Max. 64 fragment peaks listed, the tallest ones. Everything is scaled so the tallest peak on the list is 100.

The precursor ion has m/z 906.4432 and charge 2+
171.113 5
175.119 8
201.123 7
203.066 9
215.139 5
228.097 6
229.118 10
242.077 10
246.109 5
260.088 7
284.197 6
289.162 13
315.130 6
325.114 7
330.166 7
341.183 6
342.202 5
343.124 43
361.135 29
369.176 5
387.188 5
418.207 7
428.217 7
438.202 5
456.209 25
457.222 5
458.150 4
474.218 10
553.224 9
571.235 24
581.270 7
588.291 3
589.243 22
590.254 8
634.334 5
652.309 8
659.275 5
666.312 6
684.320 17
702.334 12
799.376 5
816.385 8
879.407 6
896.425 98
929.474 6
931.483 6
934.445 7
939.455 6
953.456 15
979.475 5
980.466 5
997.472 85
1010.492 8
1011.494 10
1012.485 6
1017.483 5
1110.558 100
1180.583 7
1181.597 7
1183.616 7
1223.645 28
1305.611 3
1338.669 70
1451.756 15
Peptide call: DSGTIDIITPFAYENR
Conf.: very strong, 99%
Modifications: none
Elemental formula: C80H122N20O28
Theoretical neutral mass: 1810.8737 Da
Error: -1.0 ppm
Explained intensity: 78%
Bond coverage: 14 of 15
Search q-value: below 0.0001
From protein: Flagellar P-ring protein (flgI, Q6MQD7)
Assignments:
y1 175.119
int(ID-CO) 201.123
b2 203.066
int(TI) 215.139
int(SGT-H2O) 228.097
int(ID) 229.118
b3-H2O 242.077
int(SGT) 246.109
b3 260.088
y2 289.162
int(TID) 330.166
int(IDI) 342.202
b4-H2O 343.124
b4 361.135
int(GTID) 387.188
y3 418.207
b5-H2O 456.209
b5 474.218
b6-H2O 571.235
y4 581.270
b6 589.243
y5 652.309
b7-H2O 684.320
b7 702.334
y6 799.376
y7-NH3 879.407
y7 896.425
y8-H2O 979.475
y8 997.472
y9 1110.558
y10 1223.645
y11 1338.669
y12 1451.756

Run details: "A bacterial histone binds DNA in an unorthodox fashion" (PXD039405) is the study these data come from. Recorded for this sample: organism: Bdellovibrio bacteriovorus; material: cells; extract: whole cell extract; method: Q Exactive, HCD, 120 min gradient. Digested with trypsin. Fragment ions were generated by HCD.